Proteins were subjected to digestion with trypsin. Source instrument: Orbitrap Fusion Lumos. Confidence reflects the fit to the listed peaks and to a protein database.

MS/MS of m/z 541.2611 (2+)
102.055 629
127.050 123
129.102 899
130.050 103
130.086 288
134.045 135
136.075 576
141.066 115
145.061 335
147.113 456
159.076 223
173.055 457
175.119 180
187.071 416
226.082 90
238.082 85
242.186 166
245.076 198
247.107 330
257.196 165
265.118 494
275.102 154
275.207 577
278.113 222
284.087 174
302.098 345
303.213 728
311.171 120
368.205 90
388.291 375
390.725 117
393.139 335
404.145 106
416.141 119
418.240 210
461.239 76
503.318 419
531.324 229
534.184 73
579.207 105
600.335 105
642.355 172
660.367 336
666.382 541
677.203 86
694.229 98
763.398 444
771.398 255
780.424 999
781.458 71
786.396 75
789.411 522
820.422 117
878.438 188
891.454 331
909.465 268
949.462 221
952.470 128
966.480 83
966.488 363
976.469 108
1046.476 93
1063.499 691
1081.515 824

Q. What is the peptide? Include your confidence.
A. {"EYEEIDKR": 0.99}

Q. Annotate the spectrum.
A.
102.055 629 a_1
127.050 123 n/a
129.102 899 n/a
130.050 103 n/a
130.086 288 n/a
134.045 135 n/a
136.075 576 imm. Y
141.066 115 n/a
145.061 335 n/a
147.113 456 n/a
159.076 223 n/a
173.055 457 n/a
175.119 180 y_1
187.071 416 n/a
226.082 90 n/a
238.082 85 n/a
242.186 166 n/a
245.076 198 n/a
247.107 330 n/a
257.196 165 n/a
265.118 494 a_2
275.102 154 b_2-H2O
275.207 577 n/a
278.113 222 n/a
284.087 174 n/a
302.098 345 n/a
303.213 728 y_2
311.171 120 n/a
368.205 90 n/a
388.291 375 n/a
390.725 117 n/a
393.139 335 n/a
404.145 106 b_3-H2O
416.141 119 n/a
418.240 210 y_3
461.239 76 n/a
503.318 419 n/a
531.324 229 y_4
534.184 73 n/a
579.207 105 n/a
600.335 105 n/a
642.355 172 y_5-H2O
660.367 336 y_5
666.382 541 n/a
677.203 86 n/a
694.229 98 n/a
763.398 444 n/a
771.398 255 y_6-H2O
780.424 999 n/a
781.458 71 n/a
786.396 75 n/a
789.411 522 y_6
820.422 117 n/a
878.438 188 n/a
891.454 331 n/a
909.465 268 n/a
949.462 221 n/a
952.470 128 y_7
966.480 83 n/a
966.488 363 n/a
976.469 108 n/a
1046.476 93 n/a
1063.499 691 n/a
1081.515 824 parent

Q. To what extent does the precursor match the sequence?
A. Against the calculated m/z of 541.2617, the error is -1.0 ppm.

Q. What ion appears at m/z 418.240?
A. For m/z 418.240, the assignment is y_3: the last 3 residues (DKR), charge 1+.

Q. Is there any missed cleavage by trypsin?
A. n = 1; after K7.

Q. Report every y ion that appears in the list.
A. y1, y2, y3, y4, y5, y6 and y7.